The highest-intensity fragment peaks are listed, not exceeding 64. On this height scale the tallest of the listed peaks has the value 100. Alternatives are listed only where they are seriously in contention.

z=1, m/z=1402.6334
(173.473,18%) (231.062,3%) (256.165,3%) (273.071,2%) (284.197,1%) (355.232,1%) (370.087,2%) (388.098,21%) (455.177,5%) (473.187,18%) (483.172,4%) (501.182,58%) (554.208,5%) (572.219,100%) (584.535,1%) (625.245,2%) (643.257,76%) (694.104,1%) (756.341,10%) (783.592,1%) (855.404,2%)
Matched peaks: 273.071 [b2 +[Acetyl]-DD]; 388.098 [b3 +D]; 501.182 [b4 +I]; 572.219 [b5 +A]; 643.257 [b6 +A]; 756.341 [b7 +L]; 855.404 [b8 +V]; 473.187 [a4]; 231.062 [internal DD]; 256.165 [internal IAA]; 284.197 [internal ALV]; 355.232 [internal AALV]
Sequences that fit:
1) [Acetyl]-DDDIAALVVDNGSG, very high
Modified residues: acetylation on the N-terminus
Formula: C57H91N15O26
Monoisotopic mass: 1401.6260 Da
Precursor mass error: +0.1 ppm
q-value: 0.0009
From protein: Actin, cytoplasmic 1 (ACTB, P60709)
Order not fixed by the main ion series: D1-D2, V9-G14

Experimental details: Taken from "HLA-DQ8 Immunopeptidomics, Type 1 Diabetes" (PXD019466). The sample was prepared from Homo sapiens. The sample: material: B lymphoblastoid cells (EBV-transformed), HLA-DQ8 immunopurified peptides; extract: anti-HLA-DQ immunoaffinity, acid elution. Take into account that no protease digestion was applied to these peptides. Instrument = Orbitrap Fusion.